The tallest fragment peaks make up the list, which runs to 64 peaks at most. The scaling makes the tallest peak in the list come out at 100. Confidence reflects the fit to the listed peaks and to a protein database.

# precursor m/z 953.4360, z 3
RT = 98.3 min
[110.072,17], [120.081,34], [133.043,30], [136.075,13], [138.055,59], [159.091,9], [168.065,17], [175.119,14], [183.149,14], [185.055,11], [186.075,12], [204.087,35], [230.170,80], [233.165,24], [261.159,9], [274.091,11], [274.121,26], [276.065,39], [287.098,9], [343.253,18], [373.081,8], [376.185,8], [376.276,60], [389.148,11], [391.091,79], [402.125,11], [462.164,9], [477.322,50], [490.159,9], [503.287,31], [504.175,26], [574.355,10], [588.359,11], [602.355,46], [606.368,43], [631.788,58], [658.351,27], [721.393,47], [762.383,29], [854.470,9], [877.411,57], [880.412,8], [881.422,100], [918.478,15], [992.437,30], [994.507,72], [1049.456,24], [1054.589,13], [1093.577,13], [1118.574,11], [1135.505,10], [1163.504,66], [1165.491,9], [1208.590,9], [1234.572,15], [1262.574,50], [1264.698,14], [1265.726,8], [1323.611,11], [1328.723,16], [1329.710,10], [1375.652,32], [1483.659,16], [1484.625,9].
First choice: [TMT6plex]-IC[Carbamidomethyl]VC[Carbamidomethyl]DN[Deamidated]GNVLC[Carbamidomethyl]DDVIC[Carbamidomethyl]DETK[TMT6plex]
Confidence in the match: good
PTMs: a TMT 6/10/11-plex tag on the N-terminus, carbamidomethylation on C2, carbamidomethylation on C4, deamidation on N6, carbamidomethylation on C11, carbamidomethylation on C16 and a TMT 6/10/11-plex tag on K20
Theoretical neutral mass: 2857.3008 Da
Precursor mass error: -5.1 ppm
Bond coverage: 18 of 19
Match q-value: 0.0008
Neutral mass: 2857.286 Da
Stretches of unproven order: C11-D12
Fragment ions:
imm. C(cam): 133.043
tag ion: 230.170
internal LC[Carbamidomethyl]: 274.121
internal C[Carbamidomethyl]D: 276.065
internal N[Deamidated]GN: 287.098
b1+: 343.253
y1+: 376.276
internal LC[Carbamidomethyl]D: 389.148
internal C[Carbamidomethyl]DN[Deamidated]: 391.091
internal DN[Deamidated]GN: 402.125
y2+: 477.322
internal VC[Carbamidomethyl]DN[Deamidated]: 490.159
b2+: 503.287
internal LC[Carbamidomethyl]DD: 504.175
a3+: 574.355
y3-H2O+: 588.359
b3+: 602.355
y3+: 606.368
y4+: 721.393
b4+: 762.383
b5+: 877.411
y5+: 881.422
b6+: 992.437
y6+: 994.507
b7+: 1049.456
y7+: 1093.577
a8+: 1135.505
b8+: 1163.504
y8+: 1208.590
a9+: 1234.572
b9+: 1262.574
b10+: 1375.652
y10+: 1483.659

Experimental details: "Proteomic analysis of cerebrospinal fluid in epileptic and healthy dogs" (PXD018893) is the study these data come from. The analysed material came from Canis lupus familiaris. Experimental condition: material: cerebrospinal fluid. The protease used was trypsin. Instrument of acquisition: Q Exactive Plus.